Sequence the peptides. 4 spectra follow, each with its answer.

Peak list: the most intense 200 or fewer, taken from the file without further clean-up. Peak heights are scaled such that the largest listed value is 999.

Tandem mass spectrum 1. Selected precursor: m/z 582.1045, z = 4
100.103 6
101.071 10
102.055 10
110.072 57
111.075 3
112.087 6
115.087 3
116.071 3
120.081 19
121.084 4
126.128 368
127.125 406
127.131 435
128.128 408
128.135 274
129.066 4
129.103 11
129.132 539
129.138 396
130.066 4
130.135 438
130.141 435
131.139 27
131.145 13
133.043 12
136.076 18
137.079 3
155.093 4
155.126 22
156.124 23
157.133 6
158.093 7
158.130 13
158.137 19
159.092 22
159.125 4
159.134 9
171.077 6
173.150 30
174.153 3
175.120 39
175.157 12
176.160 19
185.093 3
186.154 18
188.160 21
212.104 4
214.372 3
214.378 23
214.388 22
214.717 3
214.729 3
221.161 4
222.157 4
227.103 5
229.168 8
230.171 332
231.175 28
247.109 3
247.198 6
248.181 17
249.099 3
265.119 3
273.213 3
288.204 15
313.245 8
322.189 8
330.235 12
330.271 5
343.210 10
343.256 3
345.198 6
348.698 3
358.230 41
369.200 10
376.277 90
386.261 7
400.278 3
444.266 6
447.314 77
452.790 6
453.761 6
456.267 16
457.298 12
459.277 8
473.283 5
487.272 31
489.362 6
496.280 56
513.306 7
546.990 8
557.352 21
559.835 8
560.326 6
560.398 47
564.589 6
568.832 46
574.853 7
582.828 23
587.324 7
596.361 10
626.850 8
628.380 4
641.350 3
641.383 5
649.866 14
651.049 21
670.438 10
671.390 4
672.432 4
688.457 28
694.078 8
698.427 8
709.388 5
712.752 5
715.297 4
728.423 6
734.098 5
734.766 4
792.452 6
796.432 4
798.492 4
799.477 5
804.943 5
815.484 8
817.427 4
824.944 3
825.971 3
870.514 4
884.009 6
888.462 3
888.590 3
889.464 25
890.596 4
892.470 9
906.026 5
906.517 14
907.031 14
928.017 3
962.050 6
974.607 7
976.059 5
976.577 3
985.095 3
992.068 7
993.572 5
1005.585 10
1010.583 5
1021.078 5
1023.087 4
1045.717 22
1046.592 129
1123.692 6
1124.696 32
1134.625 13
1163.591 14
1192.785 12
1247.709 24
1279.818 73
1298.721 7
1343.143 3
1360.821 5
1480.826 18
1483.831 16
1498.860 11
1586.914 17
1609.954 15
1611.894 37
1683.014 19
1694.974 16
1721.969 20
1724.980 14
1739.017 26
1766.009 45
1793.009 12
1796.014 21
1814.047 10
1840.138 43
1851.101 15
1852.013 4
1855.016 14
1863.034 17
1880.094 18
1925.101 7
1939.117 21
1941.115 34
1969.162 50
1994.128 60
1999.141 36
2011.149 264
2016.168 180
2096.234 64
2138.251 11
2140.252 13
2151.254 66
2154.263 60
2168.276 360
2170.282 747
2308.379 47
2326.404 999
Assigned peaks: tag reporter 129.132, tag reporter 130.135, tag reporter 127.131, tag reporter 130.141, tag reporter 128.128, tag reporter 127.125, tag reporter 129.138, tag reporter 126.128, intact tag 230.171, tag reporter 128.135, b5 1046.592, y1 376.277, y2 447.314, y7 1279.818, y3 560.398, b9 1766.009, b1 358.230, b2 487.272, y4 688.457, intact tag isotope 231.175, tag reporter 131.139, y5 1045.717, imm. F 120.081, tag reporter 131.145, a1 330.235, y6 1192.785, imm. E 102.055, imm. Q 101.071, a2 459.277, imm. F isotope 121.084
Candidates: {"(tmt)-QESK(tmt)DSFK(tmt)QLAK(tmt)": "90%"}
Precursor mass error: +0.6 ppm | Backbone bonds with an ion: 9 of 11 | Protein's organism: Homo sapiens

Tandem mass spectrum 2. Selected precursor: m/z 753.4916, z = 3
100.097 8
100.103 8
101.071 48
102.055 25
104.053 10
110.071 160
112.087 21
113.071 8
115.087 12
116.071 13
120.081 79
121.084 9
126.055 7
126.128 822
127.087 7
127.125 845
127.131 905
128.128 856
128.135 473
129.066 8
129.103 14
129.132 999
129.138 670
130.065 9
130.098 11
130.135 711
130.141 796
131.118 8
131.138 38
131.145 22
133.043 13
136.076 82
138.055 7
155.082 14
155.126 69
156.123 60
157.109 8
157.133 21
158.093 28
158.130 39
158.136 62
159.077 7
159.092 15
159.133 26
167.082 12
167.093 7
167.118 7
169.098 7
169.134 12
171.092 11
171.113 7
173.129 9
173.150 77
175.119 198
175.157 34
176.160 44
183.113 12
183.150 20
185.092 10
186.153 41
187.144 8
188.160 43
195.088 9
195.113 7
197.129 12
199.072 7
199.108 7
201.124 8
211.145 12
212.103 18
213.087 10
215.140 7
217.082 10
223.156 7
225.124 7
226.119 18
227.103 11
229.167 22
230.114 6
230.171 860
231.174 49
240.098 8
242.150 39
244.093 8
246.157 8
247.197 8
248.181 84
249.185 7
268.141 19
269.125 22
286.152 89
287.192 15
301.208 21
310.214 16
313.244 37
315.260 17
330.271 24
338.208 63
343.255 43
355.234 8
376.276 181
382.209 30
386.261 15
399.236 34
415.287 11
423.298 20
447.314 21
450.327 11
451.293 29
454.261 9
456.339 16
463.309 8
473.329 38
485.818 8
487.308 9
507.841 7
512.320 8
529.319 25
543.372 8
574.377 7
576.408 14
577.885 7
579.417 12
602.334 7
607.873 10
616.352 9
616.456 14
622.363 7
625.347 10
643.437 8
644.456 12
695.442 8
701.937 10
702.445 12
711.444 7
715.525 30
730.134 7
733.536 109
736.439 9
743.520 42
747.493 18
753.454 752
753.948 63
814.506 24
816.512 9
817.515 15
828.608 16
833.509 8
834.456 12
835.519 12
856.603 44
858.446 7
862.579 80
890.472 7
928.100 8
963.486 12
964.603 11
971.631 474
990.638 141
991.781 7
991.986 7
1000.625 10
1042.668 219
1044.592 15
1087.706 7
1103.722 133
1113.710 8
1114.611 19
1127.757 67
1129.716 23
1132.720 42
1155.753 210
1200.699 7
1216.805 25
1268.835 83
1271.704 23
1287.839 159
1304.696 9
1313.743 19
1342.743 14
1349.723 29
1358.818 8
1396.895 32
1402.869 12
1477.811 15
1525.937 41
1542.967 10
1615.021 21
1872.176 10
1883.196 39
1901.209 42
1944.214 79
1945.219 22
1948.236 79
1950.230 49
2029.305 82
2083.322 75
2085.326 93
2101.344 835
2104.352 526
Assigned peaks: tag reporter 129.132, tag reporter 127.131, intact tag 230.171, tag reporter 128.128, tag reporter 127.125, tag reporter 126.128, tag reporter 130.141, tag reporter 130.135, tag reporter 129.138, b5 971.631, tag reporter 128.135, b6 1042.668, b7 1155.753, y1 376.276, y7 1287.839, y4 990.638, y5 1103.722, y2 733.536, b8 1268.835, y3 862.579, a7 1127.757, intact tag isotope 231.174, imm. Q 101.071, b4 856.603, b3 743.520, b10 1525.937, b11 1883.196, tag reporter 131.138, b9 1396.895, a3 715.525, y6 1216.805, imm. E 102.055, tag reporter 131.145, y10 1615.021, p-H2O+++ 747.493, a4 828.608, b1 287.192, a2 616.456, y8 1402.869, b2 644.456, y8++ isotope 702.445, y8++ 701.937, y4-NH3++ 487.308, internal IIQ 355.234
Candidates: {"(tmt)-GK(tmt)VLDAIIQEK(tmt)K(tmt)": "99%"}
Precursor mass error: -0.7 ppm | Backbone bonds with an ion: 11 of 11 | Protein's organism: Homo sapiens

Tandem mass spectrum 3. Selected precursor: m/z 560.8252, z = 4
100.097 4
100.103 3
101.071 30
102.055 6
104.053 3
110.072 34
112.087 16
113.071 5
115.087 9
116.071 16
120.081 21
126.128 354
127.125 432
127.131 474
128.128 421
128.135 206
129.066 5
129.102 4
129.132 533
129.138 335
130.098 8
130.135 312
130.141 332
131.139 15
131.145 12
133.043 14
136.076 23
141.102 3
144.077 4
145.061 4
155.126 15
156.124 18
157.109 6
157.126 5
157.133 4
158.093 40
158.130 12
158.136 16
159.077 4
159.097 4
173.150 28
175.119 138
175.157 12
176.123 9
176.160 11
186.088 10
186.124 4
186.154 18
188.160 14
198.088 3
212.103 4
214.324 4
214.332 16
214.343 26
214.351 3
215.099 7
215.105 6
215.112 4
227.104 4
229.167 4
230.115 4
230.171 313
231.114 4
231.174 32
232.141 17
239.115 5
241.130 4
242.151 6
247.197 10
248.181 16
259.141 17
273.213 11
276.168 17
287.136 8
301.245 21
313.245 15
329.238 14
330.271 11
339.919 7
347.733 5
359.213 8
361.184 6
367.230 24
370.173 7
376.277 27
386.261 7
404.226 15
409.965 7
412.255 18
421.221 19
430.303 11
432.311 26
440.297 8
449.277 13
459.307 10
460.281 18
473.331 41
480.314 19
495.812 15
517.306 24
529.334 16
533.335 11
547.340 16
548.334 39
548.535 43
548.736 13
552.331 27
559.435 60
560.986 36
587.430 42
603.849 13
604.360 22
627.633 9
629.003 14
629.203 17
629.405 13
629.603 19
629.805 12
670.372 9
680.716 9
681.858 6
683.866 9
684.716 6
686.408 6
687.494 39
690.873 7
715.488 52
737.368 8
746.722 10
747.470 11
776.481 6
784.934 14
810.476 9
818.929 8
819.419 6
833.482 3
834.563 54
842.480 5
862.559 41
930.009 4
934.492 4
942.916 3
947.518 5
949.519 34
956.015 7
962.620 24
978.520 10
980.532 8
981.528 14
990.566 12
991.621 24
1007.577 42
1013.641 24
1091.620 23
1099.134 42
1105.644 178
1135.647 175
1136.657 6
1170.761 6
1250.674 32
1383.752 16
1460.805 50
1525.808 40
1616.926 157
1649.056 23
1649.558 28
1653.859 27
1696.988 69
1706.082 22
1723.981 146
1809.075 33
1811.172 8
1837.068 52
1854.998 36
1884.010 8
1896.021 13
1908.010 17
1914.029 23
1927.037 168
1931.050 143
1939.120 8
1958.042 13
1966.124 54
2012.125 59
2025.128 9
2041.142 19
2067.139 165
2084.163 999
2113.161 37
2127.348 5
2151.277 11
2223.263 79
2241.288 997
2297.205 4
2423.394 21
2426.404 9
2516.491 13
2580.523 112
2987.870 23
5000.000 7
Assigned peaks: tag reporter 129.132, tag reporter 127.131, tag reporter 127.125, tag reporter 128.128, tag reporter 126.128, tag reporter 129.138, tag reporter 130.141, intact tag 230.171, tag reporter 130.135, tag reporter 128.135, b5 1105.644, y7 1135.647, b8 1723.981, y1 175.119, a3 834.563, b9 1837.068, b2 715.488, b1 587.430, b3 862.559, y10 1525.808, y1-NH3 158.093, a2 687.494, a9 1809.075, y8 1250.674, intact tag isotope 231.174, imm. Q 101.071, y11 1653.859, y4 517.306, imm. F 120.081, y2-NH3 259.141, y2 276.168, imm. R-NH3 112.087, y3 404.226, b4++ 495.812, tag reporter 131.139, imm. C(cam) 133.043, b6++ 603.849, tag reporter 131.145, y1 isotope 176.123, b7++ 683.866, y11-NH3++ 818.929, y7 isotope 1136.657, y1-H2O 157.109
Candidates: {"(tmt)-K(tmt)QFQDTC(cam)K(tmt)IQTR": "99%"}
Precursor mass error: +0.1 ppm | Backbone bonds with an ion: 11 of 11 | Protein's organism: Homo sapiens

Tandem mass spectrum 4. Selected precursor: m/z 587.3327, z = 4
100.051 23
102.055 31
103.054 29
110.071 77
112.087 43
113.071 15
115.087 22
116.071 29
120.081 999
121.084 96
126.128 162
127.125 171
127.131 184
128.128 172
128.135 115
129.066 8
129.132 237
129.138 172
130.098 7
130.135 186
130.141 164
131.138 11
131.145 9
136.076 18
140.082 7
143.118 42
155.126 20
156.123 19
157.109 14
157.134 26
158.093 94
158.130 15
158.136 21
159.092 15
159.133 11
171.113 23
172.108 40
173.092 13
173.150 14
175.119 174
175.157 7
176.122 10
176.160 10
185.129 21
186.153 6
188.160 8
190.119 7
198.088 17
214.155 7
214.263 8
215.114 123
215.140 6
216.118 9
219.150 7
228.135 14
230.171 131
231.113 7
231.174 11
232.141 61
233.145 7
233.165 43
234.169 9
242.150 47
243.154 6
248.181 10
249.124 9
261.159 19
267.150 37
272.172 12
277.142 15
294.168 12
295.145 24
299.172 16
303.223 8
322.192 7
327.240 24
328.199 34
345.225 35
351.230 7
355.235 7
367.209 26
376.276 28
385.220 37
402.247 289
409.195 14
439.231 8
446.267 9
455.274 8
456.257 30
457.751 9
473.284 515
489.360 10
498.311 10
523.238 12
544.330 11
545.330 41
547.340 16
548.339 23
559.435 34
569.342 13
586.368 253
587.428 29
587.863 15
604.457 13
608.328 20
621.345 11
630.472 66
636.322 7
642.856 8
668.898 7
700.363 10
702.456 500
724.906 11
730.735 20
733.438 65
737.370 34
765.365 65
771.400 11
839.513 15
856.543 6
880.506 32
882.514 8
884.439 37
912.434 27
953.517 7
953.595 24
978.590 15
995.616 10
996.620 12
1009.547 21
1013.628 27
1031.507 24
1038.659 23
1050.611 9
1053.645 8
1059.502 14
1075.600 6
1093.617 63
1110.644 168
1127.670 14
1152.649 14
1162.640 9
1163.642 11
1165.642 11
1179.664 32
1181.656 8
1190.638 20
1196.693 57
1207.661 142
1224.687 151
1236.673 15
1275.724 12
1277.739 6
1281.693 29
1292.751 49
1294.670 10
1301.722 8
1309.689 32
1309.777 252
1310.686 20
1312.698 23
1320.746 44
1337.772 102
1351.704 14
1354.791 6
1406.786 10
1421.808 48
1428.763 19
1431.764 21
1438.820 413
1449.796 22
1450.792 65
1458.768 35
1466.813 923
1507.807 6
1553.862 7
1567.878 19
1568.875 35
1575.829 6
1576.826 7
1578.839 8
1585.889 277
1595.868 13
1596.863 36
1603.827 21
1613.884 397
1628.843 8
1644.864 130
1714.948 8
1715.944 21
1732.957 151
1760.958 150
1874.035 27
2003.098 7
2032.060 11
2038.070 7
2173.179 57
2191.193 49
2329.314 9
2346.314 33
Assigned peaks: imm. F 120.081, b8 1466.813, y5 473.284, b2 702.456, a8 1438.820, b9 1613.884, y4 402.247, a9 1585.889, a7 1309.777, tag reporter 129.132, tag reporter 130.135, tag reporter 127.131, y1 175.119, tag reporter 128.128, tag reporter 129.138, tag reporter 127.125, b5 1110.644, tag reporter 130.141, tag reporter 126.128, b6 1224.687, a10 1732.957, b10 1760.958, b6-NH3 1207.661, intact tag 230.171, y14 1644.864, y2-NH3 215.114, tag reporter 128.135, b7 1337.772, imm. F isotope 121.084, y1-NH3 158.093, imm. H 110.071, y7 733.438, b5-NH3 1093.617, y2 232.141, a6 1196.693, internal LAG 242.150, b7-NH3 1320.746, internal FL-CO 233.165, imm. R-NH3 112.087, internal GI-CO 143.118, y4-NH3 385.220, internal FF-CO 267.150, b9-NH3 1596.863, y3 345.225, a1 559.435, y3-NH3 328.199, p 2346.314, y8 880.506, imm. E 102.055, y5-NH3 456.257, b11 1874.035, internal LA-CO 157.134, internal FF 295.145, internal GI 171.113, b8-NH3 1449.796, internal LA 185.129, y9 1009.547, internal FL 261.159, internal AGIG 299.172, b4-NH3 978.590, b3 839.513, y11 1236.673, y1-H2O 157.109, y12 1351.704, internal DHR 409.195, internal NL 228.135, b9-H2O 1595.868, y6-NH3 569.342, internal HRDN 523.238, internal HR 294.168, b4 isotope 996.620, b8-H2O++ 724.906, tag reporter 131.138, intact tag isotope 231.174, y1 isotope 176.122, b4 995.616, b4++ 498.311, y2-NH3 isotope 216.118, tag reporter 131.145, internal FL-CO isotope 234.169, internal AG 129.066, y2 isotope 233.145, internal LAGI 355.235, internal LAG isotope 243.154, y13 1507.807
Candidates: {"(tmt)-K(tmt)DHRDNLEFFLAGIGR": "99%"}
Precursor mass error: +0.3 ppm | Backbone bonds with an ion: 14 of 15 | Protein's organism: Homo sapiens

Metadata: The analysed material came from Homo sapiens. Enzyme used for proteolysis: trypsin. The mass spectrometer used for acquisition was Q Exactive HF-X. Charge deconvolution was applied to those fragments whose charge was readable.